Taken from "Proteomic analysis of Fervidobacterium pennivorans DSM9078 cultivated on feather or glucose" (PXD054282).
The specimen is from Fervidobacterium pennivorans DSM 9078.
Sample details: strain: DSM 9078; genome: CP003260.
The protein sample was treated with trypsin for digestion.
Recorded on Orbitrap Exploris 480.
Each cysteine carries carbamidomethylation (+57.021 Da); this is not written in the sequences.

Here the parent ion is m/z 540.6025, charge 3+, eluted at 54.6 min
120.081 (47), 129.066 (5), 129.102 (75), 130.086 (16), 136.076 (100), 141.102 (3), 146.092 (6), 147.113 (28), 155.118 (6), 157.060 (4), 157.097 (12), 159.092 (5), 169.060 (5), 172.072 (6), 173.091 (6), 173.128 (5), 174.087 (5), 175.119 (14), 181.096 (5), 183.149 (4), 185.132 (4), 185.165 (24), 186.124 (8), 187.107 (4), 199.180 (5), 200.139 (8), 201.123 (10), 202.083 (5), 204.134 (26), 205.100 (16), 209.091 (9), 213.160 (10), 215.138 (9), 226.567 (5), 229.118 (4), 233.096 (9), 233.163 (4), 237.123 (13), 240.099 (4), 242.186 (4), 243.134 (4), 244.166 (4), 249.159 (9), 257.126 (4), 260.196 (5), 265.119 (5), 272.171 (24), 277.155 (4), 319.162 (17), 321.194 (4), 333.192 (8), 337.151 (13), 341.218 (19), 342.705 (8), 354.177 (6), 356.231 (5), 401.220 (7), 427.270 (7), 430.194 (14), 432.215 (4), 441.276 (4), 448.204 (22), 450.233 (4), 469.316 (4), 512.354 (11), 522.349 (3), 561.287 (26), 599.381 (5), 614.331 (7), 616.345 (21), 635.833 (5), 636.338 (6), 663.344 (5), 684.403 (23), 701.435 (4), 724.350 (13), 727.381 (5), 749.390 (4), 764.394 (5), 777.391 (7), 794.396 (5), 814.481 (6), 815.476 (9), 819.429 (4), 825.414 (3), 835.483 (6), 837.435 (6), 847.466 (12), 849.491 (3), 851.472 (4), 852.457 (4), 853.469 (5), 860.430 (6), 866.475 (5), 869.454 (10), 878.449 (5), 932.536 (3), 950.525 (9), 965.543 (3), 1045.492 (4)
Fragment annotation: y1 +K at 147.113 | y2 +G at 204.134 | y3 +D at 319.162 | y4 +E at 448.204 | y5 +I at 561.287 | y6 +Y at 724.350 | y9 +GYT at 1045.492 | y1-H2O at 129.102 | y1-NH3 at 130.086 | y2-H2O at 186.124 | y2-NH3 at 187.107 | y4-H2O at 430.194 | b2-H2O at 169.060 | b6-H2O at 614.331 | b7-H2O at 777.391 | int. KGYT at 450.233 | Imm-F at 120.081 | Imm-Y at 136.076
Assignment: EGFIKGYTYIEDGK - 0.99
Formula: C75H110N16O24
Calculated monoisotopic mass: 1618.7879 Da
Explained intensity: 42%
Measured neutral mass: 1618.786 Da